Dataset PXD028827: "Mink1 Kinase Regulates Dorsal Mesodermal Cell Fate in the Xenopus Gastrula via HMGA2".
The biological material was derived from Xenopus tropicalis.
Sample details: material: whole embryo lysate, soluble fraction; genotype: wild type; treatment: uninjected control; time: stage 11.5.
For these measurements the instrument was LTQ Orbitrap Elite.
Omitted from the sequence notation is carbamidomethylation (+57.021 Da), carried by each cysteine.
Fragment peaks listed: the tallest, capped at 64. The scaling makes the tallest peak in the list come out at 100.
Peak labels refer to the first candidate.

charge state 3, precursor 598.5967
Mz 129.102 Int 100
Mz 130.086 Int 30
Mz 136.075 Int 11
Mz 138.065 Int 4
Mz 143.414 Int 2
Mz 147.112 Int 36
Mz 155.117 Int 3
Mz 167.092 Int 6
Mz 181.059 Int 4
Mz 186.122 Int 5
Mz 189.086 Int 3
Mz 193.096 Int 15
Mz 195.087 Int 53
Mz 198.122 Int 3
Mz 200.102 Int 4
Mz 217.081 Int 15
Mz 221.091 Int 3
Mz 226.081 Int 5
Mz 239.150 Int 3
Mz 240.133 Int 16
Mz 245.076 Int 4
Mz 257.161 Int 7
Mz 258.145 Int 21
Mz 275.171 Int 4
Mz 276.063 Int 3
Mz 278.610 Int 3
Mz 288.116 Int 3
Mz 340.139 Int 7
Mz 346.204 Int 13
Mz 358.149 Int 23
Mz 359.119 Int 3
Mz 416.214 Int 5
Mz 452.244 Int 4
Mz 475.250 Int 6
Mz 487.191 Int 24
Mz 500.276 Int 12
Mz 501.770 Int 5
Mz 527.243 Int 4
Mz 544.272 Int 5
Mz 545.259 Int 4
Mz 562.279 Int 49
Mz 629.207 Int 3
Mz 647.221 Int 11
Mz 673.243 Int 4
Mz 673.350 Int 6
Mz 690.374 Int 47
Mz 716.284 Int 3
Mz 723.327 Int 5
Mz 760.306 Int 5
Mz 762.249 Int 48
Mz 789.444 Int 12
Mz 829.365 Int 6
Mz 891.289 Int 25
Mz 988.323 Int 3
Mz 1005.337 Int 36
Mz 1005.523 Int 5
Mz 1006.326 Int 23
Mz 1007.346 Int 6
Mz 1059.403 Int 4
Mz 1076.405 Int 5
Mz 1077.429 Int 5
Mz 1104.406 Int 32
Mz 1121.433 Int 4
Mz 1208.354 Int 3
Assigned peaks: y(1) 147.112 | y(2) 275.171 | y(3) 346.204 | y(4) 475.250 | y(5) 562.279 | y(6) 690.374 | y(7) 789.444 | y(8) 2+ 452.244 | b(2) 195.087 | b(3) 358.149 | b(4) 487.191 | b(5) 647.221 | b(6) 762.249 | b(7) 891.289 | b(8) 1005.337 | b(9) 1104.406 | b(13) 2+ 760.306 | y(1)-H2O 129.102 | y(1)-NH3 130.086 | y(2)-H2O 257.161 | y(2)-NH3 258.145 | y(5)-H2O 544.272 | y(5)-NH3 545.259 | y(6)-NH3 673.350 | b(3)-H2O 340.139 | b(5)-H2O 629.207 | a(2) 167.092 | a(9) 1076.405 | internal-SE-CO 189.086 | internal-GY-CO 193.096 | internal-AQ 200.102 | internal-SE 217.081 | internal-GY 221.091 | internal-DE 245.076 | internal-CD 276.063 | internal-SEA 288.116 | internal-DEN 359.119 | internal-KSEA 416.214 | immonium Y 136.075 | b(8) isotope 1006.326 | b(8) 2nd isotope 1007.346
Sequence: HGYECDENVKSEAQK [almost certain]
Formula: C73H112N22O29S
Theoretical neutral mass: 1792.7686 Da
Intensity explained: 87%
Backbone bonds with an ion: 13 of 14
Observed mass: 1792.768 Da
Order not shown by the fragments: H1-G2